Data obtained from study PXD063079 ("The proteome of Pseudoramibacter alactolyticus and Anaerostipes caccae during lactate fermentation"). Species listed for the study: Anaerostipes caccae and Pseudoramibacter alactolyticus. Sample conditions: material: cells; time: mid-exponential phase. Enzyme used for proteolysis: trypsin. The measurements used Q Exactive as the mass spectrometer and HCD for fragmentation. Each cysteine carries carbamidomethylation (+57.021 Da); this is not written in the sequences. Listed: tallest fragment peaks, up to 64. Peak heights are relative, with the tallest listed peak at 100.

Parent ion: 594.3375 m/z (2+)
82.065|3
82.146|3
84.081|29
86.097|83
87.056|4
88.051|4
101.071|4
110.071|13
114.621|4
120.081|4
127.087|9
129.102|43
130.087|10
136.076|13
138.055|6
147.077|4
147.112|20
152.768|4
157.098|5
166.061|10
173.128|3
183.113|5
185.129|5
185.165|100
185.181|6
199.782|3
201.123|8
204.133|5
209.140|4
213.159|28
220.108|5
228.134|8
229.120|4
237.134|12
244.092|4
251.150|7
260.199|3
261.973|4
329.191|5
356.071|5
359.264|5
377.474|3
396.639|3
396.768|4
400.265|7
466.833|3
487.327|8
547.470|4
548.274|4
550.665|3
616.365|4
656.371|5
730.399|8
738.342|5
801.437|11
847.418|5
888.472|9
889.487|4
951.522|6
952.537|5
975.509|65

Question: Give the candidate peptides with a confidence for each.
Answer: LVSSANEGAVLK
Estimated confidence: high
Not ruled out: nothing close

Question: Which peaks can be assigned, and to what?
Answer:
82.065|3 [n/a]
82.146|3 [n/a]
84.081|29 [immonium K-NH3]
86.097|83 [immonium L/I]
87.056|4 [immonium N]
88.051|4 [n/a]
101.071|4 [n/a]
110.071|13 [n/a]
114.621|4 [n/a]
120.081|4 [n/a]
127.087|9 [n/a]
129.102|43 [y1-H2O]
130.087|10 [y1-NH3]
136.076|13 [n/a]
138.055|6 [n/a]
147.077|4 [n/a]
147.112|20 [y1]
152.768|4 [n/a]
157.098|5 [n/a]
166.061|10 [n/a]
173.128|3 [n/a]
183.113|5 [n/a]
185.129|5 [n/a]
185.165|100 [a2]
185.181|6 [n/a]
199.782|3 [n/a]
201.123|8 [n/a]
204.133|5 [n/a]
209.140|4 [n/a]
213.159|28 [b2]
220.108|5 [n/a]
228.134|8 [int GAV]
229.120|4 [n/a]
237.134|12 [n/a]
244.092|4 [int NE]
251.150|7 [n/a]
260.199|3 [y2]
261.973|4 [n/a]
329.191|5 [n/a]
356.071|5 [n/a]
359.264|5 [y3]
377.474|3 [n/a]
396.639|3 [n/a]
396.768|4 [n/a]
400.265|7 [n/a]
466.833|3 [n/a]
487.327|8 [y5]
547.470|4 [n/a]
548.274|4 [n/a]
550.665|3 [n/a]
616.365|4 [y6]
656.371|5 [n/a]
730.399|8 [y7]
738.342|5 [n/a]
801.437|11 [y8]
847.418|5 [n/a]
888.472|9 [y9]
889.487|4 [n/a]
951.522|6 [n/a]
952.537|5 [n/a]
975.509|65 [y10]

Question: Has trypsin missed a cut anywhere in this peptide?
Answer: There are none.

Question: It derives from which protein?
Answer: Dihydroxy-acid dehydratase (ilvD, E6MG97, Pseudoramibacter alactolyticus), residues 536 to 547.

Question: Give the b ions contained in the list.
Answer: b2.

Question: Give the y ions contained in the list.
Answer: y1, y2, y3, y5, y6, y7, y8, y9 and y10.